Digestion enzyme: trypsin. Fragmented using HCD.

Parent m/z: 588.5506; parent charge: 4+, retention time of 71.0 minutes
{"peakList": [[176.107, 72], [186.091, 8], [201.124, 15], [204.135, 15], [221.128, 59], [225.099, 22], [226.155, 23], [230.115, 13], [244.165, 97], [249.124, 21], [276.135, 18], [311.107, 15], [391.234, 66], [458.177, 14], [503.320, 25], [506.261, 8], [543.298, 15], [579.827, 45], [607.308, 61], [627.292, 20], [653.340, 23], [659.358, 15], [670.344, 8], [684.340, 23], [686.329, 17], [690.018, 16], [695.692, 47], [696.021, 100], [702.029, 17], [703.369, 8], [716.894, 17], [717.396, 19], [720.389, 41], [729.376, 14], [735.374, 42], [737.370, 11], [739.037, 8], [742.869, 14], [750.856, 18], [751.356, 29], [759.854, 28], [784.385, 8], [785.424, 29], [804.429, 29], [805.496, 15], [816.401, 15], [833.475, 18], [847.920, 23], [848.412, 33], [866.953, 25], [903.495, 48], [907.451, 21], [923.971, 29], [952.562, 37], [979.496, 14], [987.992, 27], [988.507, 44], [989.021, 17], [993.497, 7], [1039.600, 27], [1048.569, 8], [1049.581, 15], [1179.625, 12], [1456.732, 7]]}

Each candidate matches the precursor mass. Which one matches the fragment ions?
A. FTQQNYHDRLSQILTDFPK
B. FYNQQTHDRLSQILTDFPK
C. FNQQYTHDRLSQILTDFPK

Option A.

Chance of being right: 0.99
Marked peaks:
mz,ion
244.165,y2
391.234,y3
607.308,y5
221.128,a2
735.374,y18 3+
720.389,y6
751.356,b12-H2O 2+ isotope
785.424,y13 2+
923.971,y15 2+
759.854,b12 2+
866.953,y14 2+
226.155,y2-H2O
249.124,b2
717.396,y12 2+ isotope
833.475,y7
750.856,b12-H2O 2+
716.894,y12 2+
816.401,b13 2+
979.496,y16-NH3 2+
1048.569,y9
506.261,y4
703.369,y6-NH3